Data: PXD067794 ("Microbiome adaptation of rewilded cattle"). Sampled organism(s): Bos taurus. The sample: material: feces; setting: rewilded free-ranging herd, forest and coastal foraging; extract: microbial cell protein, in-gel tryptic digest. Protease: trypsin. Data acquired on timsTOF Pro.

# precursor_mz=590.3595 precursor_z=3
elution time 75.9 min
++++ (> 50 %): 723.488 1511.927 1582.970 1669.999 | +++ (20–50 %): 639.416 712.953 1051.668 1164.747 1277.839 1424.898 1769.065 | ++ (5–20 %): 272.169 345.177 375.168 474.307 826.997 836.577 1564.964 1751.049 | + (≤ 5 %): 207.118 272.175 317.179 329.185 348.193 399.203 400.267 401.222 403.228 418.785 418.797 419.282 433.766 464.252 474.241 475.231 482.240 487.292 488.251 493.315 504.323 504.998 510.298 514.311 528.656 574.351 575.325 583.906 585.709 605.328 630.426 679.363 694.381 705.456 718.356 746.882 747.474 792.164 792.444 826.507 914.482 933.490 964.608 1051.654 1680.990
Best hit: VSASFLLSQLPILKPR (0.99)
Calculated mass: 1768.0611 Da
Precursor error: -2.5 ppm
Explained intensity: 83%
Bonds covered: 11 of 15
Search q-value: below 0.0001
Protein's organism: Bos taurus
Stretches of unproven order: S8-Q9, P11-L13, P15-R16
Peak assignments: y2 = 272.169, a4 = 317.179, int(LSQ) = 329.185, b4 = 345.177, int(SFL) = 348.193, y3 = 400.267, y7^2+ = 418.785, b5-H2O = 474.241, y8-NH3^2+ = 474.307, b6 = 605.328, y11^2+ = 639.416, y12^2+ = 712.953, y6 = 723.488, y15-H2O^2+ = 826.507, y15-NH3^2+ = 826.997, y7 = 836.577, y9 = 1051.668, y10 = 1164.747, y11 = 1277.839, y12 = 1424.898, y13 = 1511.927, y14-H2O = 1564.964, y14 = 1582.970, y15 = 1669.999, prec = 1769.065